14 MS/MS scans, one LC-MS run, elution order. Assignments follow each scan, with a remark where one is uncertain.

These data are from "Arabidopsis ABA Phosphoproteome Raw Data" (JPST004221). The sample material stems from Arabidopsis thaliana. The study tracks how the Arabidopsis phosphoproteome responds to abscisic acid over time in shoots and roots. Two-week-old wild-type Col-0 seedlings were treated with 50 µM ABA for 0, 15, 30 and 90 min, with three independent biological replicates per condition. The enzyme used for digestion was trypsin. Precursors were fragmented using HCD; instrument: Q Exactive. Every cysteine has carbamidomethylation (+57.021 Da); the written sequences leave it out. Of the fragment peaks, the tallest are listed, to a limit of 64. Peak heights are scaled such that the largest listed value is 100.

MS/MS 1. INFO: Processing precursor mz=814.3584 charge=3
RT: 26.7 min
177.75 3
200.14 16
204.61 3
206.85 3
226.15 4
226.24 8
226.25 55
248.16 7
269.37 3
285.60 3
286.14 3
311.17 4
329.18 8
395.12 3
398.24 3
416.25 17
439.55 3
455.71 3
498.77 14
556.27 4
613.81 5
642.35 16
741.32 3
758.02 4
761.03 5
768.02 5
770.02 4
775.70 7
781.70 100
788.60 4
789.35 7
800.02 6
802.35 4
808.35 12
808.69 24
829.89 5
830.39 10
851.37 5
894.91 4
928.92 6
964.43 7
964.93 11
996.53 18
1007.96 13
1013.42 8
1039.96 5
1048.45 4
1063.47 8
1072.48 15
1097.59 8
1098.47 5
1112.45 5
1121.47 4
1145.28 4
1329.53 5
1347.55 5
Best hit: AKESAS[Phospho]ESESEETPKEPEPATK, probability 60% or AKES[Phospho]ASESESEETPKEPEPATK, probability 30%
Too few site-determining ions to place the modification firmly.
Annotation for the first candidate: 781.70 is parent-H3PO4³⁺; 808.69 is parent-NH3³⁺; 996.53 is y9; 416.25 is y4; 642.35 is y6; 200.14 is b2; 1072.48 is y20-H3PO4²⁺; 498.77 is y9²⁺; 1007.96 is y19-H3PO4²⁺; 808.35 is parent-H2O³⁺; 964.93 is b18-H3PO4²⁺ M+1; 830.39 is y15²⁺ M+1; 329.18 is b3; 1013.42 is b18²⁺; 1097.59 is y10; 964.43 is b18-H3PO4²⁺; 248.16 is y2; 928.92 is y17-H3PO4²⁺; 613.81 is y11²⁺; 829.89 is y15²⁺; 1112.45 is y20-H2O²⁺; 1347.55 is b13-H3PO4; 851.37 is b16-H3PO4²⁺; 1121.47 is y20²⁺; 311.17 is b3-H2O; 226.15 is int PK; 1048.45 is b20-H3PO4²⁺; 556.27 is b6-H3PO4; 398.24 is y4-H2O

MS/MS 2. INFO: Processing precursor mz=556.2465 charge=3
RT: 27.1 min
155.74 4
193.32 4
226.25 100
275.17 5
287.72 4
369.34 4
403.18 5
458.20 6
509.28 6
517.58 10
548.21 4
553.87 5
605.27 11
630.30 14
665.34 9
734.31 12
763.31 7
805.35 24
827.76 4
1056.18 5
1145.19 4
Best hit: RDGEFEAVSS[Phospho]PHQK, probability 80% or RDGEFEAVS[Phospho]SPHQK, probability 20%
Too few site-determining ions to place the modification firmly.
Annotation for the first candidate: 805.35 is b7; 734.31 is b6; 605.27 is b5; 665.34 is y6-H3PO4; 763.31 is y6; 458.20 is b4; 509.28 is y4; 403.18 is b7²⁺; 275.17 is y2

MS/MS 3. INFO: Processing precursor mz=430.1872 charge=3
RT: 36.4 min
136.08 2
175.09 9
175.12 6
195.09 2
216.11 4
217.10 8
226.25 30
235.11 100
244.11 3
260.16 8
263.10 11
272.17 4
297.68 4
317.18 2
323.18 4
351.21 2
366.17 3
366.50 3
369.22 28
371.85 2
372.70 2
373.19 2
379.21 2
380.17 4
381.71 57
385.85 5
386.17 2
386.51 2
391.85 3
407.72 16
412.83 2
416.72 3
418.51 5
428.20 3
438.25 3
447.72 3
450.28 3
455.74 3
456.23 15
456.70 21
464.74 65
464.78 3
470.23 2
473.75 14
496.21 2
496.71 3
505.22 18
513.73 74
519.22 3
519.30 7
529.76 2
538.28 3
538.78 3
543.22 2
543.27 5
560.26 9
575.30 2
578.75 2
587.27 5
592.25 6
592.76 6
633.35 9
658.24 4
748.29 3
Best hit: DFNGYRS[Phospho]PPR, probability 99%
Modified residues: phosphorylation on S7; Precursor mass error: +0.0 ppm; Order not fixed by the main ion series: Y5-S7
Annotation: 235.11 is a2; 513.73 is y8²⁺; 464.74 is y8-H3PO4²⁺; 369.22 is y3; 456.70 is y7²⁺; 505.22 is y8-NH3²⁺; 407.72 is y7-H3PO4²⁺; 263.10 is b2; 175.12 is y1; 587.27 is y9²⁺; 272.17 is y2; 297.68 is y5-H3PO4²⁺; 428.20 is y6²⁺; 538.78 is y9-H3PO4²⁺ M+1; 538.28 is y9-H3PO4²⁺; 438.25 is y4-H3PO4; 578.75 is y9-NH3²⁺; 351.21 is y3-H2O; 379.21 is y6-H3PO4²⁺; 136.08 is immonium Y

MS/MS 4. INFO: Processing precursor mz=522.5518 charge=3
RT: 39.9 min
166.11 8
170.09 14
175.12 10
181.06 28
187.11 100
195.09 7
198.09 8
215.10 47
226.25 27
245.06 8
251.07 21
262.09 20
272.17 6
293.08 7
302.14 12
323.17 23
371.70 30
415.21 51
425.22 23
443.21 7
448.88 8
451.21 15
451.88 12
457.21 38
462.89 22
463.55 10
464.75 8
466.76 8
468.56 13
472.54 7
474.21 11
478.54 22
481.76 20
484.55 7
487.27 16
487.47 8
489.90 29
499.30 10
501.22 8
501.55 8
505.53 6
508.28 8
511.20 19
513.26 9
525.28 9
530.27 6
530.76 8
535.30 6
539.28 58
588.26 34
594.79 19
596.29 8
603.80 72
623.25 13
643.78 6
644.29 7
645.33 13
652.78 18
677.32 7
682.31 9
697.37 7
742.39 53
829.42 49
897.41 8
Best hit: NM[Oxidation]EDIFNTSS[Phospho]RR, probability 50% or NM[Oxidation]EDIFNTS[Phospho]SRR, probability 40% or NM[Oxidation]EDIFNT[Phospho]SSRR, probability 10%
Too few site-determining ions to place the modification firmly.
Annotation for the first candidate: 603.80 is y10-H3PO4²⁺; 539.28 is y9-H3PO4²⁺; 588.26 is y9²⁺; 425.22 is y7-H3PO4²⁺; 481.76 is y8-H3PO4²⁺; 262.09 is b2; 652.78 is y10²⁺; 487.27 is y4-H3PO4; 474.21 is y7²⁺; 175.12 is y1; 245.06 is b2-NH3; 166.11 is y2²⁺; 501.55 is parent-CH4SO³⁺ M+1; 501.22 is parent-CH4SO³⁺; 198.09 is b2-CH4SO; 644.29 is y10-H2O²⁺ M+1; 677.32 is y11-H3PO4²⁺; 643.78 is y10-H2O²⁺

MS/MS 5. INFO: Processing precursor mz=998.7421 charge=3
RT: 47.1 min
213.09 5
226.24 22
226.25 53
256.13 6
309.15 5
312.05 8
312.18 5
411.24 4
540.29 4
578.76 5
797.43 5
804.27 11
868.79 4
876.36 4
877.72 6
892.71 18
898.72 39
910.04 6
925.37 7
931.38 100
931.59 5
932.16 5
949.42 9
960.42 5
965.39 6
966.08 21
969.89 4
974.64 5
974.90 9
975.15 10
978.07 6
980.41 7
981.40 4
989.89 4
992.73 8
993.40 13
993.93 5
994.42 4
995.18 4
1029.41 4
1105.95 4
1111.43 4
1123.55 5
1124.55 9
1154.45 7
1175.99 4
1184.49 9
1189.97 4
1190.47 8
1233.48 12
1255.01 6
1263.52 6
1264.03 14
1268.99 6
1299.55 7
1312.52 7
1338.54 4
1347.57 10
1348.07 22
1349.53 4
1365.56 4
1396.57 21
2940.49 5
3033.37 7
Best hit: TTPASASASYFHTM[Oxidation]SS[Phospho]DDEDEKEVHR, probability 40% or TTPASASASYFHTM[Oxidation]S[Phospho]SDDEDEKEVHR, probability 35% or TTPASASASYFHT[Phospho]M[Oxidation]SSDDEDEKEVHR, probability 15%
Too few site-determining ions to place the modification firmly.
Annotation for the first candidate: 931.38 is y24³⁺; 1348.07 is y24-H3PO4²⁺ M+1; 1396.57 is y24²⁺; 966.08 is parent-H3PO4³⁺; 1264.03 is y22-H3PO4²⁺ M+1; 1233.48 is y20²⁺; 1347.57 is y24-H3PO4²⁺; 1184.49 is y20-H3PO4²⁺; 992.73 is parent-H2O³⁺; 1190.47 is y19²⁺ M+1; 980.41 is y16-H3PO4²⁺; 1312.52 is y22²⁺; 1154.45 is y18²⁺; 1263.52 is y22-H3PO4²⁺; 256.13 is int PAS; 1268.99 is y21²⁺; 312.18 is y2; 797.43 is y6; 578.76 is y9²⁺; 1029.41 is y16²⁺; 1189.97 is y19²⁺; 411.24 is y3; 540.29 is y4

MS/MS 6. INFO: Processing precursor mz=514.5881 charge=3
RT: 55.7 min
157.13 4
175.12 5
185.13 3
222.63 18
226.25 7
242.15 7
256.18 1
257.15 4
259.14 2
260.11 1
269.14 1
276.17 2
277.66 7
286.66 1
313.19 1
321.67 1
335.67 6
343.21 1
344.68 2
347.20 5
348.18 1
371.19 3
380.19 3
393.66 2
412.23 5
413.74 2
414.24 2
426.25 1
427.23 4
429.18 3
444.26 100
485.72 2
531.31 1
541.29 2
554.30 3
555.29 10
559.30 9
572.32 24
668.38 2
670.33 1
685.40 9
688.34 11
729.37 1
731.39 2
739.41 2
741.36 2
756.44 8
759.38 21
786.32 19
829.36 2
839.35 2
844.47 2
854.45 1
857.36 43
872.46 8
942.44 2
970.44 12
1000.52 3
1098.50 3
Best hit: RVSS[Phospho]FEALQPATR, probability 80% or RVS[Phospho]SFEALQPATR, probability 20%
Too few site-determining ions to place the modification firmly.
Annotation for the first candidate: 444.26 is y4; 857.36 is b7; 572.32 is y5; 759.38 is b7-H3PO4; 786.32 is b6; 222.63 is y4²⁺; 970.44 is b8; 688.34 is b6-H3PO4; 555.29 is y5-NH3; 685.40 is y6; 559.30 is b5-H3PO4; 872.46 is b8-H3PO4; 756.44 is y7; 242.15 is int LQ; 277.66 is y5-H2O²⁺; 175.12 is y1; 347.20 is y3; 412.23 is b4-H3PO4; 157.13 is int AL-CO; 427.23 is y4-NH3; 185.13 is int AL; 1098.50 is b9; 429.18 is b7²⁺; 380.19 is b7-H3PO4²⁺; 554.30 is y5-H2O; 1000.52 is b9-H3PO4; 276.17 is y2; 393.66 is b6²⁺; 344.68 is b6-H3PO4²⁺; 829.36 is a7; 839.35 is b7-H2O; 485.72 is b8²⁺; 259.14 is y2-NH3; 739.41 is y7-NH3; 942.44 is a8; 668.38 is y6-NH3; 313.19 is int ALQ; 343.21 is b3; 256.18 is b2; 426.25 is y4-H2O; 286.66 is y5²⁺

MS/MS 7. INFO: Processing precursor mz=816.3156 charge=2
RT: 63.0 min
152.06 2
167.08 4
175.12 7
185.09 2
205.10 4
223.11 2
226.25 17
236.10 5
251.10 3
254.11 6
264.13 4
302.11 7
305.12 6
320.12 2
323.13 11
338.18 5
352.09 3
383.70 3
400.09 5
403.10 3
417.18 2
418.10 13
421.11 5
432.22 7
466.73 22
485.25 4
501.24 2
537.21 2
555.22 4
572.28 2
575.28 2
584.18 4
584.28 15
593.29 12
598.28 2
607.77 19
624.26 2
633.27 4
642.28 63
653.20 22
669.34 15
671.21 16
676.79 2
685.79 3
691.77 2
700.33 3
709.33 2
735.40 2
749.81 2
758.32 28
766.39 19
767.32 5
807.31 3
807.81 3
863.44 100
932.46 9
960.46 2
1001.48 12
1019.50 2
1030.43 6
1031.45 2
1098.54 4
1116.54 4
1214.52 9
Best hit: YSS[Phospho]PSS[Phospho]PPPSFYR, probability 99%
Modified residues: phosphorylation on S3 and phosphorylation on S6; Precursor mass error: +3.7 ppm; Order not fixed by the main ion series: Y1-S2, P4-S5
Annotation: 863.44 is y7; 642.28 is y11-H3PO4²⁺; 466.73 is y8-H3PO4²⁺; 607.77 is y10²⁺; 766.39 is y6; 671.21 is b6-H3PO4; 669.34 is y5; 418.10 is b3; 1214.52 is y10; 932.46 is y8-H3PO4; 432.22 is y7²⁺; 175.12 is y1; 1030.43 is y8; 338.18 is y2; 400.09 is b3-H2O; 767.32 is parent-H3PO4²⁺; 1116.54 is y10-H3PO4; 485.25 is y3; 167.08 is int PS-H2O; 584.18 is b5-H2O; 807.81 is parent-NH3²⁺; 251.10 is b2; 807.31 is parent-H2O²⁺; 352.09 is int SS[Phospho]P; 383.70 is y6²⁺; 685.79 is y12-H3PO4²⁺; 1019.50 is y9-H3PO4; 572.28 is y4; 417.18 is b4-H3PO4; 185.09 is int PS; 320.12 is b3-H3PO4; 223.11 is a2

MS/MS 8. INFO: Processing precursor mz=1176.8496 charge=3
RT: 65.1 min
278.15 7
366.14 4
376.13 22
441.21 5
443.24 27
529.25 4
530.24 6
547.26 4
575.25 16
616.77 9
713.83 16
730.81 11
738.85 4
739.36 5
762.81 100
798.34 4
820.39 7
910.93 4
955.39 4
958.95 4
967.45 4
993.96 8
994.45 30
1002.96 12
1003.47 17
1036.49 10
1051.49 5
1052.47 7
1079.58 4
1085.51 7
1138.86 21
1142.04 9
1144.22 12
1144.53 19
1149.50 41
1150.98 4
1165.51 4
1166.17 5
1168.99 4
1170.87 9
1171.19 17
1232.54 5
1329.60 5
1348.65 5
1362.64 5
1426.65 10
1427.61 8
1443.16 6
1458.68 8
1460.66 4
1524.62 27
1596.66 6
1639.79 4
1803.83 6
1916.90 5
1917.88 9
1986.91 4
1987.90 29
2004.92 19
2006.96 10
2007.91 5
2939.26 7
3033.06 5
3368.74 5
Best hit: QPPSHPPPGSAPSQQYYNAPPT[Phospho]PPSM[Oxidation]YDGPGGR, probability 90%
Modified residues: phosphorylation on T22 and oxidation on M26; Precursor mass error: +0.8 ppm; Order not fixed by the main ion series: Q1-H5, P6-N18, P21-T22, S25-D28, G29-R33
Annotation: 762.81 is y14²⁺; 1149.50 is y11; 994.45 is b19-NH3²⁺; 1987.90 is b19-NH3; 1524.62 is y14; 443.24 is y5; 376.13 is int PPT[Phospho]; 2004.92 is b19; 1171.19 is parent-NH3³⁺; 1003.47 is b19²⁺ M+1; 575.25 is y11²⁺; 713.83 is y14-H3PO4²⁺; 1002.96 is b19²⁺; 730.81 is y14-CH4SO²⁺; 1036.49 is b11-NH3; 1426.65 is y14-H3PO4; 616.77 is y12-H3PO4²⁺; 993.96 is b19-H2O²⁺; 820.39 is b16-NH3²⁺; 530.24 is b5-NH3; 441.21 is int PSQQ; 1051.49 is b20²⁺; 1232.54 is y12-H3PO4; 1348.65 is b14-NH3; 739.36 is b15-NH3²⁺ M+1; 1329.60 is y13-H3PO4; 798.34 is y15²⁺; 967.45 is b18²⁺; 1986.91 is b19-H2O; 738.85 is b15-NH3²⁺; 529.25 is b5-H2O; 955.39 is y9; 547.26 is b5

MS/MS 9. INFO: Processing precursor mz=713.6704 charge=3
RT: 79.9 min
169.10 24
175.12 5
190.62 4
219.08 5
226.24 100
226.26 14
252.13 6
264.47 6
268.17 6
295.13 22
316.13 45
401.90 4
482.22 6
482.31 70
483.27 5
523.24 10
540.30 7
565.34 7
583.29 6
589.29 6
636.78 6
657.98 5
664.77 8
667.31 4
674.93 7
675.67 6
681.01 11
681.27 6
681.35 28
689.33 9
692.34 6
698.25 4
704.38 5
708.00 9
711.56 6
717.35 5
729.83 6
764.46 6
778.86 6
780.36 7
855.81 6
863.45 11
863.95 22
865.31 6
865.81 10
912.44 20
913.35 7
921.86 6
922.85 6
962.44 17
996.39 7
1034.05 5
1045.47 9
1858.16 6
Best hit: PAM[Oxidation]PGLVSVKT[Phospho]PSDT[Phospho]PPLR, probability 80% or PAM[Oxidation]PGLVSVKT[Phospho]PS[Phospho]DTPPLR, probability 10%
Too few site-determining ions to place the modification firmly.
Annotation for the first candidate: 482.31 is y4; 316.13 is b3; 169.10 is b2; 863.95 is y16-H3PO4²⁺ M+1; 912.44 is y16²⁺; 962.44 is y8; 681.01 is parent-H3PO4³⁺; 863.45 is y16-H3PO4²⁺; 523.24 is y9-H3PO4²⁺; 1045.47 is y9-H3PO4; 540.30 is b11-H3PO4²⁺; 565.34 is y5-H3PO4; 780.36 is b15-H3PO4²⁺; 589.29 is b11²⁺; 692.34 is parent-CH4SO³⁺; 778.86 is y13²⁺; 268.17 is int PGL; 583.29 is b6; 252.13 is b3-CH4SO; 219.08 is int AM[Oxidation]; 175.12 is y1

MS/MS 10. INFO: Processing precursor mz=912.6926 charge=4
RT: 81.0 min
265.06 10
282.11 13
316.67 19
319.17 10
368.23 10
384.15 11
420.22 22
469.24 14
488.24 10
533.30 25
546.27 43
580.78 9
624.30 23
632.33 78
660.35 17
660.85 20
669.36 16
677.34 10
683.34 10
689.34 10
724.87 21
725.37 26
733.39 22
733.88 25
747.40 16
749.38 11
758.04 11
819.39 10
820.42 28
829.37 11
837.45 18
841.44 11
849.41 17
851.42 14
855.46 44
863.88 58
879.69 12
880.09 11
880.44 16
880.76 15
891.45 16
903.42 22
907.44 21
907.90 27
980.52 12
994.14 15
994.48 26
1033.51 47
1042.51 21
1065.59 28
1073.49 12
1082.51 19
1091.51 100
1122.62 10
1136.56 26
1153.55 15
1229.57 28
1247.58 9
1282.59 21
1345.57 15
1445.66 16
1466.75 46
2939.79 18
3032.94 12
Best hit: SESALKPAAPIGNTEPGTLPSGAGVSS[Phospho]PSSSTPASTTR, probability 85%
Modified residues: phosphorylation on S27; Precursor mass error: +1.4 ppm; Order not fixed by the main ion series: S1-L5, K6-A9, P10-I11, N13-T14, P16-V25, S26-S27, P33-R38
Annotation: 632.33 is y6; 1466.75 is b15; 855.46 is b9; 546.27 is y11²⁺; 1065.59 is b11; 820.42 is y8; 994.48 is y10; 725.37 is b15-H2O²⁺ M+1; 733.88 is b15²⁺; 533.30 is b11²⁺; 624.30 is y13-H3PO4²⁺; 733.39 is y7; 724.87 is b15-H2O²⁺; 1042.51 is y23-H3PO4²⁺; 660.85 is b14-H2O²⁺ M+1; 316.67 is y6²⁺; 1082.51 is y23-H2O²⁺; 837.45 is b9-H2O; 660.35 is b14-H2O²⁺; 669.36 is b14²⁺; 1345.57 is y13; 469.24 is int PSGAGV; 1122.62 is b12; 368.23 is int KPAA; 265.06 is int S[Phospho]P; 488.24 is b5; 1247.58 is y13-H3PO4; 580.78 is y12-H3PO4²⁺

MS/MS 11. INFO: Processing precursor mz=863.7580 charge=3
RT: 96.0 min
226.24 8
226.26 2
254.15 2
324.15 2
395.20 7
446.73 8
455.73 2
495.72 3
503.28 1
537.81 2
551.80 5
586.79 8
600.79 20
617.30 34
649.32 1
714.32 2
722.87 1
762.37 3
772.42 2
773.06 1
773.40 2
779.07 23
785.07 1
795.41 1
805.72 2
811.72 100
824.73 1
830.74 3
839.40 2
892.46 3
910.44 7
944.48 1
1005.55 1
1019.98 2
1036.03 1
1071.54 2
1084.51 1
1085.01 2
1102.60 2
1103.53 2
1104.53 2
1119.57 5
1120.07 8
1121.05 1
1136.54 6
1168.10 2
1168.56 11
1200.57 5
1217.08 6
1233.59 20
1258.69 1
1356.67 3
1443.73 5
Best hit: GVPPASNSRLS[Phospho]PLPPEPVGFDYGR, probability 70% or GVPPAS[Phospho]NSRLSPLPPEPVGFDYGR, probability 10% or GVPPASNS[Phospho]RLSPLPPEPVGFDYGR, probability 10%
Too few site-determining ions to place the modification firmly.
Annotation for the first candidate: 811.72 is y22³⁺; 617.30 is y11²⁺; 1233.59 is y11; 1168.56 is y21²⁺; 1120.07 is y21-H3PO4²⁺ M+1; 395.20 is y3; 910.44 is y8; 1217.08 is y22²⁺; 1136.54 is y10; 1119.57 is y21-H3PO4²⁺; 1443.73 is y13; 1356.67 is b13; 1168.10 is y22-H3PO4²⁺; 455.73 is y8²⁺; 714.32 is y6; 254.15 is b3; 324.15 is int PPE; 1085.01 is y19²⁺ M+1; 1258.69 is b13-H3PO4; 1084.51 is y19²⁺

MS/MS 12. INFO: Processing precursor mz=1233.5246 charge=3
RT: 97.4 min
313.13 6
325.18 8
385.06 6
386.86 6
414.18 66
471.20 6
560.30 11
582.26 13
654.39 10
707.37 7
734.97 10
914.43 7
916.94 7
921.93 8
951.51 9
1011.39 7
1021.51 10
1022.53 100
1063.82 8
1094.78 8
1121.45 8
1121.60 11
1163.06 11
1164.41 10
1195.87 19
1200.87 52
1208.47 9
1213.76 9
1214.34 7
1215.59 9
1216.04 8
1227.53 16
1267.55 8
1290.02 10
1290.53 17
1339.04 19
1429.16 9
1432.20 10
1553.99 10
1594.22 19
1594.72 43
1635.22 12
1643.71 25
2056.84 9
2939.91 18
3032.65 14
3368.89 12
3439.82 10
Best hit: [Acetyl]-AYHPAYTETMS[Phospho]MGGGSSHGGGQQYVPFATSSGSLR, probability 15% or [Acetyl]-AYHPAYTETMSMGGGSS[Phospho]HGGGQQYVPFATSSGSLR, probability 10% or [Acetyl]-AYHPAYT[Phospho]ETMSMGGGSSHGGGQQYVPFATSSGSLR, probability 10% or [Acetyl]-AYHPAYTETMSMGGGS[Phospho]SHGGGQQYVPFATSSGSLR, probability 10%
Too few site-determining ions to place the modification firmly.
Annotation for the first candidate: 1022.53 is y10; 414.18 is b3; 1200.87 is parent-H3PO4³⁺; 1594.72 is y32-H3PO4²⁺ M+1; 1594.22 is y32-H3PO4²⁺; 1339.04 is b25²⁺; 1227.53 is parent-H2O³⁺; 582.26 is b5; 1121.60 is y11; 707.37 is y7

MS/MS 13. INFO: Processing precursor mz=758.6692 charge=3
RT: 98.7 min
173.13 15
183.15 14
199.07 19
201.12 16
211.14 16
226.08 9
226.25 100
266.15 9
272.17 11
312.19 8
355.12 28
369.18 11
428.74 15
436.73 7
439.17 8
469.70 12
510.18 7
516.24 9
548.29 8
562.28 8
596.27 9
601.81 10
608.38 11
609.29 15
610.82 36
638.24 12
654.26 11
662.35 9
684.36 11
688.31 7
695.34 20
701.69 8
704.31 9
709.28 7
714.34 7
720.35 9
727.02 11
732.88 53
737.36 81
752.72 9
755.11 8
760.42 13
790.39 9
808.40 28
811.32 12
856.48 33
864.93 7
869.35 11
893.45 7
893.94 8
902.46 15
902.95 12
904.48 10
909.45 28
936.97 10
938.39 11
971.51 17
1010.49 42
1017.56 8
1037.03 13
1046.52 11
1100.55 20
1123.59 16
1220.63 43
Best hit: [Acetyl]-SSSS[Phospho]PDAAQTPLTTAPYGSWK, probability 50% or [Acetyl]-SS[Phospho]SSPDAAQTPLTTAPYGSWK, probability 15% or [Acetyl]-S[Phospho]SSSPDAAQTPLTTAPYGSWK, probability 10%
Too few site-determining ions to place the modification firmly.
Annotation for the first candidate: 737.36 is y6; 1220.63 is y11; 1010.49 is y9; 610.82 is y11²⁺; 808.40 is y7; 909.45 is y8; 199.07 is b2-H2O; 1123.59 is y10; 902.46 is y17²⁺; 369.18 is y6²⁺; 601.81 is y11-H2O²⁺; 936.97 is y18-H3PO4²⁺; 790.39 is y7-H2O; 312.19 is int TPL; 893.94 is y17-NH3²⁺; 893.45 is y17-H2O²⁺

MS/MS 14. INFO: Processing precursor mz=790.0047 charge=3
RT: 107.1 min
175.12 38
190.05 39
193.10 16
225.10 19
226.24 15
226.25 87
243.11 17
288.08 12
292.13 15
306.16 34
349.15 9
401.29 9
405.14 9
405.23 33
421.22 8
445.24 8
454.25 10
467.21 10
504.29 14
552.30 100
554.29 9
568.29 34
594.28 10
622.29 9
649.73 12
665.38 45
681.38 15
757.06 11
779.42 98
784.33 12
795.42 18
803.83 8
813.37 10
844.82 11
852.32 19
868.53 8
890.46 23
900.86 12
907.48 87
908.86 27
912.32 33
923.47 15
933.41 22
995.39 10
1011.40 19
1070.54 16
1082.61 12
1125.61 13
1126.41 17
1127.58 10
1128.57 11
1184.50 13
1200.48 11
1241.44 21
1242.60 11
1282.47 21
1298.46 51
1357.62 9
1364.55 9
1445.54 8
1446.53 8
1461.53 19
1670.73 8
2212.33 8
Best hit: [Acetyl]-M[Oxidation]ES[Phospho]PKSNVDDGYQNIFVMR, probability 65% or [Acetyl]-M[Oxidation]ESPKS[Phospho]NVDDGYQNIFVMR, probability 35%
Too few site-determining ions to place the modification firmly.
Annotation for the first candidate: 552.30 is y4; 779.42 is y6; 907.48 is y7; 1298.46 is b11; 665.38 is y5; 190.05 is b1; 175.12 is y1; 306.16 is y2; 405.23 is y3; 912.32 is b7; 908.86 is b15²⁺; 890.46 is y7-NH3; 933.41 is b16-H3PO4²⁺; 1241.44 is b10; 1011.40 is b8; 1461.53 is b12; 852.32 is b14²⁺; 243.11 is int QN; 1126.41 is b9; 1070.54 is y8; 292.13 is int YQ; 1184.50 is parent²⁺; 288.08 is int DDG; 649.73 is b11²⁺; 784.33 is parent-NH3³⁺; 1200.48 is b11-H3PO4; 1242.60 is y10; 454.25 is y7²⁺; 1357.62 is y11; 349.15 is int GYQ